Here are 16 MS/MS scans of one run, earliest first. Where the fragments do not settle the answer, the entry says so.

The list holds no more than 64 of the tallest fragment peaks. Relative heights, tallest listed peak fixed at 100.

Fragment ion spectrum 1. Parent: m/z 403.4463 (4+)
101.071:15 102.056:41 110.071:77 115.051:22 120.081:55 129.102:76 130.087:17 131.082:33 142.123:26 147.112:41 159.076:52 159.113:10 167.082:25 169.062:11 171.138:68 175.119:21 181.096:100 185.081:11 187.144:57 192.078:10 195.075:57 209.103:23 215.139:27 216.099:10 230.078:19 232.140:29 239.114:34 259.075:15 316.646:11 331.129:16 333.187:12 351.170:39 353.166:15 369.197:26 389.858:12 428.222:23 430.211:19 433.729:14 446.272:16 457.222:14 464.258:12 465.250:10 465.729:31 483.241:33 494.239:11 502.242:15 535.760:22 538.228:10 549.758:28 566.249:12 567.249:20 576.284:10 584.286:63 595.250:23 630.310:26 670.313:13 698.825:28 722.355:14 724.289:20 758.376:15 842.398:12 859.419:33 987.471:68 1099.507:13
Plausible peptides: no peptide assigned

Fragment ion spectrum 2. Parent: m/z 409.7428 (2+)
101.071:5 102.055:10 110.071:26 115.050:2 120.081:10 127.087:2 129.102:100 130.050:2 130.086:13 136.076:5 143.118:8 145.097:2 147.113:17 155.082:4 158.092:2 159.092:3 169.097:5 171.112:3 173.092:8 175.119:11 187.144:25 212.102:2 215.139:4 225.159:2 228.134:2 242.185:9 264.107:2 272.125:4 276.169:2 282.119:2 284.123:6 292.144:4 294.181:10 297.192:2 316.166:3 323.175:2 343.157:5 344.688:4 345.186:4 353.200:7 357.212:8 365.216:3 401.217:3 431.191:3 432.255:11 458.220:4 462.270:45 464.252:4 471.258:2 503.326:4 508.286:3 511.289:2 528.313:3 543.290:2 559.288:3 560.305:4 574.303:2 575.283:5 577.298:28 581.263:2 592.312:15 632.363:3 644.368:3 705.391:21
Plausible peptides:
- LKDPAFK [confident]
Matched peaks:
120.08 → imm(F)
129.10 → y1-H2O
130.09 → y1-NH3
147.11 → y1
225.16 → b2-NH3
242.19 → b2
276.17 → y2-H2O
284.12 → int DPA
294.18 → y2
316.17 → int PAF
344.69 → y6-NH3²⁺
353.20 → y6²⁺
357.21 → b3
365.22 → y3
431.19 → int DPAF
462.27 → y4
559.29 → y5-H2O
577.30 → y5
705.39 → y6

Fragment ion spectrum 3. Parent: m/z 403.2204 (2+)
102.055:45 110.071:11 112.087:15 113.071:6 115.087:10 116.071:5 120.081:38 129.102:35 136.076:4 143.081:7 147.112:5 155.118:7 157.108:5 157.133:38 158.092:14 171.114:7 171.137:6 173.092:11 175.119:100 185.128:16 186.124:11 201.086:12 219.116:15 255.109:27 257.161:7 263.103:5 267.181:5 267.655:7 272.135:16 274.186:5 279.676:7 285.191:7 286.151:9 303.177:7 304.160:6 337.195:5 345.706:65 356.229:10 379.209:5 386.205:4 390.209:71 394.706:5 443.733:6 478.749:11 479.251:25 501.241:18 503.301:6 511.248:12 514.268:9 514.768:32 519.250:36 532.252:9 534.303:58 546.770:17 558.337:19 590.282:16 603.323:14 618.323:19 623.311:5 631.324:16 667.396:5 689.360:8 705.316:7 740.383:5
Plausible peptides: unassigned

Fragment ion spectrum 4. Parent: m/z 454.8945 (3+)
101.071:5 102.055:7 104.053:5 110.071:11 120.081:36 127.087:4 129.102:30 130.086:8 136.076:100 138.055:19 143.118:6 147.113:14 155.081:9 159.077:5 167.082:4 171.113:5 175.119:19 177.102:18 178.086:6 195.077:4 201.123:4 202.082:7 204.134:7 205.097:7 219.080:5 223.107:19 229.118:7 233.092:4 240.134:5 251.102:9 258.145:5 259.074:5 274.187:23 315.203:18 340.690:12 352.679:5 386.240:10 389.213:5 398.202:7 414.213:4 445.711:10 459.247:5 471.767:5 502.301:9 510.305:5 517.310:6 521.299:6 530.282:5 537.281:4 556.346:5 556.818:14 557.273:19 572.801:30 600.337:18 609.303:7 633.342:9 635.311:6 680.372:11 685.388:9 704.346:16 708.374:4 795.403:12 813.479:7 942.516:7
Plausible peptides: no reliable match
Some peaks fit a peptide that may have been co-isolated: YSAVEKEAVAPAK (3+), giving y1 147.11, b2 251.10, y3 315.20, y4 386.24, y6 556.35, y7 685.39, y8 813.48

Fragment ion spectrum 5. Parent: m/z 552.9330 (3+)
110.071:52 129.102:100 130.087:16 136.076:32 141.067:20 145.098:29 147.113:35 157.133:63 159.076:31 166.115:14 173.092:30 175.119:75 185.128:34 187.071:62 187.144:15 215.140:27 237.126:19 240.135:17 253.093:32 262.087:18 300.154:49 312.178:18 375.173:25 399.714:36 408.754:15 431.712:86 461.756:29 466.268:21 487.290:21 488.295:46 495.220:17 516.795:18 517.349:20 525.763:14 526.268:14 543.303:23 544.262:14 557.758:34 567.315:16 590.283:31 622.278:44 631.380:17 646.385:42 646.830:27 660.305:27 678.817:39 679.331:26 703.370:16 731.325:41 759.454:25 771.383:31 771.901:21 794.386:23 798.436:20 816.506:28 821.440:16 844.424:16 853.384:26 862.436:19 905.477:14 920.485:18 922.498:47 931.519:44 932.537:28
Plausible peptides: unknown

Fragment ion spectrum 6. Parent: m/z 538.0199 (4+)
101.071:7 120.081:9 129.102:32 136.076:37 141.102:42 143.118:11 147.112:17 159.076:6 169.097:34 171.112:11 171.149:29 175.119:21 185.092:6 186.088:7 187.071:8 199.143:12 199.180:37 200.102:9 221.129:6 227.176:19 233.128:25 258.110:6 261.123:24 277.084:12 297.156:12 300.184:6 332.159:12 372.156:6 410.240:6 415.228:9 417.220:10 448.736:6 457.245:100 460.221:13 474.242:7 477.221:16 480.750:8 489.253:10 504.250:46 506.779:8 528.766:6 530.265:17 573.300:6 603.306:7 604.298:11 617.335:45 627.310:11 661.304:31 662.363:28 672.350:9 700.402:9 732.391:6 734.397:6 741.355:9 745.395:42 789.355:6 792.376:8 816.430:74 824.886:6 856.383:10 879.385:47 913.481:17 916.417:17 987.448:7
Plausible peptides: no confident match
Some peaks fit a peptide that may have been co-isolated: YPAQLSGGQR (2+), giving y1 175.12, b2 261.12, b3 332.16, y4 417.22, b4 460.22, y5 504.25, b5 573.30, y6 617.34, y7 745.40, y8 816.43, y9 913.48

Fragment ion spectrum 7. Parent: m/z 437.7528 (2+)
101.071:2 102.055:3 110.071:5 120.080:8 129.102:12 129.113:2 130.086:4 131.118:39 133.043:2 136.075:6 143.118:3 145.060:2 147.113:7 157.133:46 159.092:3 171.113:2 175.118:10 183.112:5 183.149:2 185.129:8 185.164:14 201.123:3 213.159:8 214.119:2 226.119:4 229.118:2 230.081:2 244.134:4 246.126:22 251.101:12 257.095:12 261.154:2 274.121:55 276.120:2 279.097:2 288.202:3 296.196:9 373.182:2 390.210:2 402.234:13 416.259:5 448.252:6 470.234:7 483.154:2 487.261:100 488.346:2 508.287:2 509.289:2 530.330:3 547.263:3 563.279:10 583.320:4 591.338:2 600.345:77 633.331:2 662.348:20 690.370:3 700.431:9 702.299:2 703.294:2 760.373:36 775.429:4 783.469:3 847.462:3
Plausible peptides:
- VLVDVSSR [probable]
Matched peaks:
129.11 → imm(R)
175.12 → y1
185.16 → a2
213.16 → b2
448.25 → y4
563.28 → y5
662.35 → y6
775.43 → y7
Probably co-isolated: LC[Carbamidomethyl]LPNTR (2+), giving b2 274.12, y3 390.21, y4 487.26, y5 600.35, y6 760.37

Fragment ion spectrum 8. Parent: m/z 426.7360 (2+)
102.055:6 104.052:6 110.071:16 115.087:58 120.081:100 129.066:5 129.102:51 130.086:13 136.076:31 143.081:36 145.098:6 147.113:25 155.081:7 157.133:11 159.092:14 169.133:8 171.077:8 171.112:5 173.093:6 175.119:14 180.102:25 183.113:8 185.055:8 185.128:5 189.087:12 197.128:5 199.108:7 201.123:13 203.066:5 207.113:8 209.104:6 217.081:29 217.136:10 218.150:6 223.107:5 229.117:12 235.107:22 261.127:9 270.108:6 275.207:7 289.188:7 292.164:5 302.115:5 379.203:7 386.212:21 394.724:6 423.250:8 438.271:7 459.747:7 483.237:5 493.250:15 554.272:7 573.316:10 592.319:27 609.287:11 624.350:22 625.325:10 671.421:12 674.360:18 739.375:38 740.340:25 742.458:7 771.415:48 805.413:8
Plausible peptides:
- VQQHAAAK [possible]
- LFM[Oxidation]NLAK [unlikely]
Matched peaks, assuming the first:
110.07 → imm(H)
129.10 → y1-H2O
130.09 → y1-NH3
147.11 → y1
201.12 → y2-NH3
218.15 → y2
289.19 → y3
493.25 → b4

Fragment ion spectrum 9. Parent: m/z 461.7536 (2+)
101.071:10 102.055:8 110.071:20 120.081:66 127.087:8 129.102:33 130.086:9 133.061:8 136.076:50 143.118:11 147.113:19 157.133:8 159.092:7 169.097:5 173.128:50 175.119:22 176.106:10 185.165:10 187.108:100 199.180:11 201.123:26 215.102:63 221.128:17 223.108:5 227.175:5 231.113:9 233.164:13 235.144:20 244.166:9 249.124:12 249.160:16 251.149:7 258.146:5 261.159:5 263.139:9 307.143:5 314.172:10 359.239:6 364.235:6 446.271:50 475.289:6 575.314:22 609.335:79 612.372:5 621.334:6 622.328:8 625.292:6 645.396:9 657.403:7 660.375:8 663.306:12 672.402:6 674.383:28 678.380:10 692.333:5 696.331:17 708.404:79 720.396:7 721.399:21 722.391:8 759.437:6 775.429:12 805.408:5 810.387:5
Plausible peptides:
- DVVYSLAR [likely]
Matched peaks:
136.08 → imm(Y)
173.13 → int SL-CO
175.12 → y1
187.11 → a2
201.12 → int SL
215.10 → b2
235.14 → int VY-CO
263.14 → int VY
314.17 → b3
359.24 → y3
446.27 → y4
609.34 → y5
708.40 → y6

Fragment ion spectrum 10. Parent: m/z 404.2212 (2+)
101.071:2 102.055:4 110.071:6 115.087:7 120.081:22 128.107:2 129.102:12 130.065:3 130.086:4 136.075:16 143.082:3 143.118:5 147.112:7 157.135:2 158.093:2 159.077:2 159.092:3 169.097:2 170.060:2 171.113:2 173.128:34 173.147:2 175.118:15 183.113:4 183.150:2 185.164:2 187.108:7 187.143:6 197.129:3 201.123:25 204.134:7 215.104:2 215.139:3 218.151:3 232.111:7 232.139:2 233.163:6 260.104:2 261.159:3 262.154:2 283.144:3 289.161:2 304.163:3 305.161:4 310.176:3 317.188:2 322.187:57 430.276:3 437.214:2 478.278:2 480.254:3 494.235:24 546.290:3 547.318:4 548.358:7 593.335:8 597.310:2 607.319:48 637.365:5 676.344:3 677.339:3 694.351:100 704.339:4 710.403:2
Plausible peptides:
- ISLGDFR [probable]
Matched peaks:
120.08 → imm(F)
143.12 → int LG-CO
158.09 → y1-NH3
171.11 → int LG
173.13 → a2
175.12 → y1
183.11 → b2-H2O
201.12 → b2
304.16 → y5²⁺
305.16 → y2-NH3
322.19 → y2
437.21 → y3
494.24 → y4
607.32 → y5
676.34 → y6-H2O
694.35 → y6

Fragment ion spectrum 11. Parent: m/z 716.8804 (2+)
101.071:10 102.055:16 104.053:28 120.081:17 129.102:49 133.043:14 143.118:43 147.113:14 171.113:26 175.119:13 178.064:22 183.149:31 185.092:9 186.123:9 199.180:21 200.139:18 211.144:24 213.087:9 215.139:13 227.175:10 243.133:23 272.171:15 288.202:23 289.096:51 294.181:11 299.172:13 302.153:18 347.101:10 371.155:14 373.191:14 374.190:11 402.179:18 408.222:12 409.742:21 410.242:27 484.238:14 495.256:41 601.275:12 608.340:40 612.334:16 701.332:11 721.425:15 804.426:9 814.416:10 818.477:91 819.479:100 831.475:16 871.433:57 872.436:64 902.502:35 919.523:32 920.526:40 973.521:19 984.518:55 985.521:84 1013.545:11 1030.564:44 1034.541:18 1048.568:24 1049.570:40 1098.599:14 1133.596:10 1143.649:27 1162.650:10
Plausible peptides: not identified
Some peaks fit a peptide that may have been co-isolated: GLMAKPSGEIIETPIISNFK (3+), giving y1 147.11, b2 171.11, y2 294.18, b3 302.15, b4 373.19, y3 408.22, y4 495.26, y5 608.34, y6 721.43, y7 818.48, b9 871.43, y8 919.52, b10 984.52, y9 1048.57

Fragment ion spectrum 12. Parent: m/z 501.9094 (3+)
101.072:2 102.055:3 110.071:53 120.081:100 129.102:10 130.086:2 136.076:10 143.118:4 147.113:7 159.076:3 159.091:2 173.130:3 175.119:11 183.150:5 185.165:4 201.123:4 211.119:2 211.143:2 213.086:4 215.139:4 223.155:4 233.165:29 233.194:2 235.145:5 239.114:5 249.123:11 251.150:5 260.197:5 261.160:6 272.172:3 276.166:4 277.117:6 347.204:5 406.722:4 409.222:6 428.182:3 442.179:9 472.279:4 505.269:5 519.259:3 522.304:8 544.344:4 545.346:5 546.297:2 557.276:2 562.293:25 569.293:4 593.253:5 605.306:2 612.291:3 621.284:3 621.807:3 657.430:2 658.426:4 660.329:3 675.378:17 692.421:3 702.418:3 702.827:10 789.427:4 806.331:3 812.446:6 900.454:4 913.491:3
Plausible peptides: unidentified
Some peaks fit a peptide that may have been co-isolated: FLPPITHPDAAHLHLTGTGLTHLGSAATR (6+), giving y1 175.12, b2 261.16, y2 276.17, y3 347.20, y5 505.27, y6 562.29, y7 675.38, y9 913.49

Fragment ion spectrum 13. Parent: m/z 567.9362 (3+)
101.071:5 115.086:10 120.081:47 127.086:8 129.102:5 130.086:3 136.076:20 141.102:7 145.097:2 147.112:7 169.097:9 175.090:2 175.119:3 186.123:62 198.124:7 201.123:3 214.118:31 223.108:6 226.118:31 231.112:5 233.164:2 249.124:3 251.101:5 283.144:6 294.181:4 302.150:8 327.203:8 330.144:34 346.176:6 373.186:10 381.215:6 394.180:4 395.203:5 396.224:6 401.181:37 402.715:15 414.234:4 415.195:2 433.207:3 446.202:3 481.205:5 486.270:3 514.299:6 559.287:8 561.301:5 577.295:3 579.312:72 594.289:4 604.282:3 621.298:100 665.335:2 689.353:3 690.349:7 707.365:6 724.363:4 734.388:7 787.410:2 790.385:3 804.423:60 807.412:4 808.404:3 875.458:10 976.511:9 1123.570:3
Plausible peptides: none found
Some peaks fit a peptide that may have been co-isolated: NVLSYFTAPQPTSFK (3+), giving y1 147.11, b2 214.12, y2 294.18, b3 327.20, y3 381.22, b4 414.23, b5 577.30, y5 579.31, b6 724.36, y7 804.42, y8 875.46, y9 976.51

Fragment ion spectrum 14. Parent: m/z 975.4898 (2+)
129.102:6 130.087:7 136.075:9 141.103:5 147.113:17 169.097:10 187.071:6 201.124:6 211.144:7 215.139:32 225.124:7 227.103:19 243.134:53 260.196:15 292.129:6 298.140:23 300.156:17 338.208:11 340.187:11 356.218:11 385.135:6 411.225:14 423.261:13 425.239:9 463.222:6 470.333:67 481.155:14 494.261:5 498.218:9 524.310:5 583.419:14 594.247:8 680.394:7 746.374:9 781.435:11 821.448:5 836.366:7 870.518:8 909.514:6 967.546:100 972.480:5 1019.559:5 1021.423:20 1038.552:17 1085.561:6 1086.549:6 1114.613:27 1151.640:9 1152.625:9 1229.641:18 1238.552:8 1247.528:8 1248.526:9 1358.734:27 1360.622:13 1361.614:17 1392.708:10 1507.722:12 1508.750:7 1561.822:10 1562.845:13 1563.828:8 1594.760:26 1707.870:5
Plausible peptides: no reliable match

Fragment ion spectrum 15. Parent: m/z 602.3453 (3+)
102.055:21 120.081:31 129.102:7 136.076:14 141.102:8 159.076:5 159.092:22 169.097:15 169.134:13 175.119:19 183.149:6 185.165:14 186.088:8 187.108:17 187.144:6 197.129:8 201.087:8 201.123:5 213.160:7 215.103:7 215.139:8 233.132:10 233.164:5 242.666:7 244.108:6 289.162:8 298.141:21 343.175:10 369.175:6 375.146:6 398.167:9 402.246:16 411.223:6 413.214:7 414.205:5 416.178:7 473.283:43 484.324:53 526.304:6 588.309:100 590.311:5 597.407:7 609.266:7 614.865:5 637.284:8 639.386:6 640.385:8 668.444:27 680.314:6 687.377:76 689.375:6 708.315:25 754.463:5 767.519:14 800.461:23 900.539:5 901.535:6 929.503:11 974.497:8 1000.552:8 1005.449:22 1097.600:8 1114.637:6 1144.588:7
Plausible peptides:
- M[Oxidation]LVLDVILVYEVLNR [likely]
Matched peaks:
102.06 → imm(E)
136.08 → imm(Y)
175.12 → y1
197.13 → b2-CH4SO
233.13 → a2
289.16 → y2
402.25 → y3
473.28 → b4
588.31 → b5
687.38 → b6
800.46 → b7

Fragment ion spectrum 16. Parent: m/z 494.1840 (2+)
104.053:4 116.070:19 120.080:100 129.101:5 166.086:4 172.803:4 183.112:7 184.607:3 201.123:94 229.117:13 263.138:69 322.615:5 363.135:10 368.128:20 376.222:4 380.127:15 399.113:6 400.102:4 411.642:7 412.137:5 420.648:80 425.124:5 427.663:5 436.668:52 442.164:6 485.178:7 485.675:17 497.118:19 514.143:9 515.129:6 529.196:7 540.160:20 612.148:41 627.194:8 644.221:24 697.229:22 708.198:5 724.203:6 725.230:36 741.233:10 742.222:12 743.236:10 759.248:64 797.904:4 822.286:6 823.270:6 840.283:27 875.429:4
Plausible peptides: no reliable match

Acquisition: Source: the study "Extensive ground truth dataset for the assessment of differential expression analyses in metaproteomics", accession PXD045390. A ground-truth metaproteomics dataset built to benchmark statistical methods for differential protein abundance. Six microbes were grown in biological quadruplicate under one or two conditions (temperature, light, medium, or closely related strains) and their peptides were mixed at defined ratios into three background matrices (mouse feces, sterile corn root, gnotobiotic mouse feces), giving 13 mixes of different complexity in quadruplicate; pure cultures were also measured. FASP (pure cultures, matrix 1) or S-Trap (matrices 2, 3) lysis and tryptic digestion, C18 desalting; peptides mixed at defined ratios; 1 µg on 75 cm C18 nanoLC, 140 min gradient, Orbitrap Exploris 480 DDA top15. The digesting enzyme was trypsin. For these measurements the instrument was Orbitrap Exploris 480 and fragmentation was done by HCD.